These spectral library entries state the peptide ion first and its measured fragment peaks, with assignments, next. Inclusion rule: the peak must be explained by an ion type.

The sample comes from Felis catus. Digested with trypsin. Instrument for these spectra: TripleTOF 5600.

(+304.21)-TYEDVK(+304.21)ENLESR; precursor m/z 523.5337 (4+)
[
102.0542, int 0.124 <immonium E>
136.0745, int 1.000 <immonium Y>
158.0899, int 0.196 <y1-NH3>
175.1157, int 0.429 <y1>
262.1512, int 0.688 <y2>
391.1904, int 0.231 <y3>
406.2620, int 0.340 <b1>
504.2781, int 0.221 <y4>
551.3055, int 0.155 <b2-H2O>
569.3301, int 0.178 <b2>
601.2914, int 0.170 <y5-NH3>
698.3606, int 0.162 <b3>
730.3262, int 0.124 <y6-NH3>
747.3625, int 0.387 <y6>
813.4021, int 0.134 <b4>
]
Posterior probability: 99%